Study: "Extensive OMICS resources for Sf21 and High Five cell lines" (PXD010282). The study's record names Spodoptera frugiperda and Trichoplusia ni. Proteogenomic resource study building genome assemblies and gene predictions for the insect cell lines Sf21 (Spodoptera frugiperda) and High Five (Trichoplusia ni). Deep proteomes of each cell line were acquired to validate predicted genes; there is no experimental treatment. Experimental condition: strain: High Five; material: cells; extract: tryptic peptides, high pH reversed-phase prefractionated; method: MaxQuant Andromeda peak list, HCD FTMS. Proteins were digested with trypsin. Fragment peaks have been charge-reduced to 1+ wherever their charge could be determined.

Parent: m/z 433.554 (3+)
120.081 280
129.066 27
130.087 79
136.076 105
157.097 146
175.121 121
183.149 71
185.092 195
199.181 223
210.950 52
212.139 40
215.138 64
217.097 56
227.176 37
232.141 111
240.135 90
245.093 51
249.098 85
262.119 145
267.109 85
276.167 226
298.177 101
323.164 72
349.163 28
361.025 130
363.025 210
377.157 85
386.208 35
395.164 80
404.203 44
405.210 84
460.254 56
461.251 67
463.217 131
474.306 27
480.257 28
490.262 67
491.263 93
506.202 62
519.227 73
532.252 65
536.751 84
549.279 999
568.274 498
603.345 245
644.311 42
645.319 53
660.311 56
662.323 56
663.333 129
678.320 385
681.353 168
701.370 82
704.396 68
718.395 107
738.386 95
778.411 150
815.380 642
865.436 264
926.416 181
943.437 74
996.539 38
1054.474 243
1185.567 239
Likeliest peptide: LLEQHEPNYR
Confidence in the match: 99%
Formula: C57H87N17O18 | Bond coverage: 7 of 9 | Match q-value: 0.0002 | Neutral mass: 1297.640 Da | Stretches of unproven order: P7-Y9
Fragment annotation: immonium Y = 136.076 | y1+ = 175.121 | a2+ = 199.181 | b2+ = 227.176 | HE-H2O internal = 249.098 | HE internal = 267.109 | y7-H2O++ = 463.217 | y4-NH3+ = 532.252 | y8++ = 536.751 | y4+ = 549.279 | y5-H2O+ = 660.311 | y5+ = 678.320 | y6+ = 815.380 | y7-NH3+ = 926.416 | y7+ = 943.437 | y8-H2O+ = 1054.474 | y9+ = 1185.567